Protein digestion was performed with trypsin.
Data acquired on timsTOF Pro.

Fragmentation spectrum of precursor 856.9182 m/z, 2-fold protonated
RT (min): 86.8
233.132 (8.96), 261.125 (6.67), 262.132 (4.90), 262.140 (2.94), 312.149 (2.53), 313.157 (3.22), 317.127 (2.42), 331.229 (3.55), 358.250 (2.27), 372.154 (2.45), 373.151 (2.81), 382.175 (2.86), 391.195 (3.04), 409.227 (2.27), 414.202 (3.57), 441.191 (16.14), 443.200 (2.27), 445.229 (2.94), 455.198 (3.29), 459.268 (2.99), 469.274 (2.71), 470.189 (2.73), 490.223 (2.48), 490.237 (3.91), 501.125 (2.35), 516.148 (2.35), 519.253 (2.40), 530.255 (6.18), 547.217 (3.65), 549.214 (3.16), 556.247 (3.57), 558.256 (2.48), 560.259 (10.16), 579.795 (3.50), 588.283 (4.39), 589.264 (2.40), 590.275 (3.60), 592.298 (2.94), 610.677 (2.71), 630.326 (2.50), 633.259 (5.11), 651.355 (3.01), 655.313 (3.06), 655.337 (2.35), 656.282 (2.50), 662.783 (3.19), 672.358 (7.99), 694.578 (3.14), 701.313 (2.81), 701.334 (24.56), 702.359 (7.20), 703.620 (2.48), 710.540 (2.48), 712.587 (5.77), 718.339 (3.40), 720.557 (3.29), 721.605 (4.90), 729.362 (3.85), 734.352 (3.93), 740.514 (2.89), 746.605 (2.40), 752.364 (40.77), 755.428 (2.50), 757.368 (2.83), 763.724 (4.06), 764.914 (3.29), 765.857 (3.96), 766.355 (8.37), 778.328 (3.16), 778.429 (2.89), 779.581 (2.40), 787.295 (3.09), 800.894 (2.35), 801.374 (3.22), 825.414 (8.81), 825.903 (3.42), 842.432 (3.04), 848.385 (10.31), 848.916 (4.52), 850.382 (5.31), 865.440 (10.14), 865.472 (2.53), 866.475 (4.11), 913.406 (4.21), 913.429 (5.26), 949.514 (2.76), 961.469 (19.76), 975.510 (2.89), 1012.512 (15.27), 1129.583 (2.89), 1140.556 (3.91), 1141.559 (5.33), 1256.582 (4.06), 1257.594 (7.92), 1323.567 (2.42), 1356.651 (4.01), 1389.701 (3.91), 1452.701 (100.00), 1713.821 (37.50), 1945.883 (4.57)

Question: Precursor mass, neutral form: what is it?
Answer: 1711.822 Da = 2 × (m/z − 1.00728).

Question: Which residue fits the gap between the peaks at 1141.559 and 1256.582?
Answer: Gap of 115.023 observed, consistent with residue mass 115.027 for aspartate (D).

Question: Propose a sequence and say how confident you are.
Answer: M[Oxidation]LPVDEFLPVM[Oxidation]FDK
Conf.: near certain

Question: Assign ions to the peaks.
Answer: 233.132 is a2, 261.125 is b2, 262.140 is y2, 391.195 is y3-H2O, 556.247 is y4, 655.313 is y5, 701.313 is b6, 718.339 is y12-NH3^2, 734.352 is y6-H2O, 752.364 is y6, 848.385 is b7, 865.440 is y7, 961.469 is b8, 1012.512 is y8, 1141.559 is y9, 1256.582 is y10, 1452.701 is y12

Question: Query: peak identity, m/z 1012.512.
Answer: Assignment for m/z 1012.512: y8, i.e. the last 8 residues (FLPVMFDK), charge 1+.

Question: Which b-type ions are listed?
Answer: b2, b6, b7 and b8.